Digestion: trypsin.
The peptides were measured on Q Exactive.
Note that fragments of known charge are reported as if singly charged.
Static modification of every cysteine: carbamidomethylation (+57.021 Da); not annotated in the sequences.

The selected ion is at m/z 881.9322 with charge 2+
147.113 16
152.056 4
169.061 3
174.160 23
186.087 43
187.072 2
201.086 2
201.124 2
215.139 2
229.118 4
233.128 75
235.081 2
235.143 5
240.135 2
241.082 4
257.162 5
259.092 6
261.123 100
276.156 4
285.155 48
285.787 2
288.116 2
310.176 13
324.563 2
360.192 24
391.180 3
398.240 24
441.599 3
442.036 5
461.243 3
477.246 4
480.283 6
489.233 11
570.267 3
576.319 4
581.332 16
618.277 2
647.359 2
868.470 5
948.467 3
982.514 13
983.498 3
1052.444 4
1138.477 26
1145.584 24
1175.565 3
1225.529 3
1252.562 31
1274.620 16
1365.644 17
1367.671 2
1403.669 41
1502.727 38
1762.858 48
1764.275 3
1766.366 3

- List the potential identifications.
  PYVEEYNSTVTGLYK
Match probability: 99%
Next best: none

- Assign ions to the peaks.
  y1 = 147.113, int(TV) = 201.124, int(VE) = 229.118, a2 = 233.128, int(EE-H2O) = 241.082, int(EE) = 259.092, b2 = 261.123, y2 = 310.176, b3 = 360.192, y4 = 480.283, b4 = 489.233, y5 = 581.332, b5 = 618.277, y8 = 868.470, y9 = 982.514, y10 = 1145.584, y11 = 1274.620, y12 = 1403.669, y13 = 1502.727, parent = 1762.858

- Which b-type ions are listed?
  b2, b3, b4 and b5.

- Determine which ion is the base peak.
  m/z 261.123 represents b2, namely the first 2 residues (PY), charge 1+.